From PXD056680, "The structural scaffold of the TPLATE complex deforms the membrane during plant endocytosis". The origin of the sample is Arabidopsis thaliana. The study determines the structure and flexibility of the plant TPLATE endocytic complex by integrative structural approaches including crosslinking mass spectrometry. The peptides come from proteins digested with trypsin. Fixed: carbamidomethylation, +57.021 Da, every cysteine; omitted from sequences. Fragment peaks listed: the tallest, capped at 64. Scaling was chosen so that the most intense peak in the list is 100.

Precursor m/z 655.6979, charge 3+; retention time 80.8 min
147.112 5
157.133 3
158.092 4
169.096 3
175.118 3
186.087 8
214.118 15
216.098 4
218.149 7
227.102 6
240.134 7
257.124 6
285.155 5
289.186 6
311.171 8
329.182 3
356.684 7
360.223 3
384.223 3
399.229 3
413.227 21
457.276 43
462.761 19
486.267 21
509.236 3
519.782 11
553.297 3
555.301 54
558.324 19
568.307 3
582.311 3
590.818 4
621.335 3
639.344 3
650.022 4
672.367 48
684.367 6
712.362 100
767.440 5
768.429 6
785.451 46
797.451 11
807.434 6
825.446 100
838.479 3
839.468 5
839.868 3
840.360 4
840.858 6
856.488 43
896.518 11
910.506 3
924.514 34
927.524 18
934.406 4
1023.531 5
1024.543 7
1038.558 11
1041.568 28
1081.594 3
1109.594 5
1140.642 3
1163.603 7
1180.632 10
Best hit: RDLTPEIVNAALNTPAAAK (0.99)
PTMs: none; Precursor mass error: +1.4 ppm; Matched intensity: 95%; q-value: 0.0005; Measured neutral mass: 1964.072 Da; Residues the ladder does not order: R1-T4, P5-E6
Fragment ions:
147.112 5 y1
157.133 3 unknown
158.092 4 int NA-CO
169.096 3 int PA
175.118 3 unknown
186.087 8 int NA
214.118 15 int VN
216.098 4 int NT
218.149 7 y2
227.102 6 int PE
240.134 7 int PAA
257.124 6 int NAA
285.155 5 int VNA
289.186 6 y3
311.171 8 int PAAA
329.182 3 int LNT
356.684 7 b6 2+
360.223 3 y4
384.223 3 y8-H2O 2+
399.229 3 unknown
413.227 21 b7 2+
457.276 43 y5
462.761 19 b8 2+
486.267 21 b4
509.236 3 unknown
519.782 11 b9 2+
553.297 3 int PEIVN
555.301 54 b10 2+
558.324 19 y6
568.307 3 unknown
582.311 3 b11-NH3 2+
590.818 4 b11 2+
621.335 3 unknown
639.344 3 unknown
650.022 4 prec-NH3 3+
672.367 48 y7
684.367 6 a6
712.362 100 b6
767.440 5 y8-H2O
768.429 6 y8-NH3
785.451 46 y8
797.451 11 a7
807.434 6 b7-H2O
825.446 100 b7
838.479 3 y9-H2O
839.468 5 y9-NH3
839.868 3 unknown
840.360 4 unknown
840.858 6 unknown
856.488 43 y9
896.518 11 a8
910.506 3 y10-NH3
924.514 34 b8
927.524 18 y10
934.406 4 unknown
1023.531 5 unknown
1024.543 7 y11-NH3
1038.558 11 b9
1041.568 28 y11
1081.594 3 a10
1109.594 5 b10
1140.642 3 y12
1163.603 7 b11-NH3
1180.632 10 b11